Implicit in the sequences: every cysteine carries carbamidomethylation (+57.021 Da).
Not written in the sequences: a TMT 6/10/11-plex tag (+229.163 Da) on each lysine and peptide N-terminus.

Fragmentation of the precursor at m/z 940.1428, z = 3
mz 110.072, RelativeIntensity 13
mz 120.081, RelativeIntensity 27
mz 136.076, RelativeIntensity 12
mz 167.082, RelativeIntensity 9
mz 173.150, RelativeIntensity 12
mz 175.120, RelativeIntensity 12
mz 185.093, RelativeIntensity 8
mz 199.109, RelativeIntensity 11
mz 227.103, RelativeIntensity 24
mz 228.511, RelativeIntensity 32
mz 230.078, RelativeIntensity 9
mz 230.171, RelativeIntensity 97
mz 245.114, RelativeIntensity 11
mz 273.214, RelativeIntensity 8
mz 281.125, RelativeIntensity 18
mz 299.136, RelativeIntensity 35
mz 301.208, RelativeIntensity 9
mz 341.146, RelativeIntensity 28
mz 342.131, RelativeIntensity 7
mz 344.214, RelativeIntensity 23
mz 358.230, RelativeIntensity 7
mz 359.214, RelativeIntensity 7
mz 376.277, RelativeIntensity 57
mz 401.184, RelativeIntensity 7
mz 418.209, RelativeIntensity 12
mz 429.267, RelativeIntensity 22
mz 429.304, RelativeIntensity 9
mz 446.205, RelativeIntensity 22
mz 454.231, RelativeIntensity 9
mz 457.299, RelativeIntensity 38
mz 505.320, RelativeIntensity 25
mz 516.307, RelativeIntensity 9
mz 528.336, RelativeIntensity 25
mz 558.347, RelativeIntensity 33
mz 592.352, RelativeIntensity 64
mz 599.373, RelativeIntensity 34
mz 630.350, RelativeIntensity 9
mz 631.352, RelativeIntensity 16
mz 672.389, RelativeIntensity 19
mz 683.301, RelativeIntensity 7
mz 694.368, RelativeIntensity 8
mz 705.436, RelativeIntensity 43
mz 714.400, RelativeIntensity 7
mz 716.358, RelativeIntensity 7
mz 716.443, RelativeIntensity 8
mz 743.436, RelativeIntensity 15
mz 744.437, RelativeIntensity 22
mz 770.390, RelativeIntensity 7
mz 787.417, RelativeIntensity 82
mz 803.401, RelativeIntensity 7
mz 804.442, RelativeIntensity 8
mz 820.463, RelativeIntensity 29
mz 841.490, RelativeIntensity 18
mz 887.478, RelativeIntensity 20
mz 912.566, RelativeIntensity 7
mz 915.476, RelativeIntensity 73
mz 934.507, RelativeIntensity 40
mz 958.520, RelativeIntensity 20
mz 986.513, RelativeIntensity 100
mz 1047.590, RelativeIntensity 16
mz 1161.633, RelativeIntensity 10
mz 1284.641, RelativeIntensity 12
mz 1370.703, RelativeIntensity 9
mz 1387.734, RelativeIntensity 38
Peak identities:
ion	m/z
y1	376.277
y2	505.320
y3	592.352
y4	705.436
y5	820.463
y6	934.507
y7	1047.590
y8	1161.633
y10	1387.734
y10++	694.368
b1	344.214
b2	457.299
b3	558.347
b4	672.389
b5	787.417
b6	915.476
b7	986.513
b10	1284.641
y10-NH3	1370.703
b5-NH3	770.390
a2	429.304
a6	887.478
a7	958.520
internal PS-H2O	167.082
internal PS	185.093
internal PE-CO	199.109
internal PE	227.103
internal ND	230.078
internal PSN-H2O	281.125
internal PSN	299.136
internal PEN	341.146
internal PSNF	446.205
internal PENL	454.231
internal PENLND	683.301
imm(F)	120.081
tag ion	230.171
Ranked matches:
1. NITNDQAPSNFPENLNDLSEK (0.99)
Modified residues: only the fixed ones
Error: -4.3 ppm
Explained intensity: 75%
Cleavages seen: 17 of 20
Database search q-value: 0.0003
Order not shown by the fragments: P8-N10, P12-E13

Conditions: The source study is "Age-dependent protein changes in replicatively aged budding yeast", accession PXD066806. Material from Saccharomyces cerevisiae was analysed. Conditions of this sample: strain: BY4743 (diploid); material: isolated nuclei. The proteins were cleaved with trypsin. Source instrument: Q Exactive.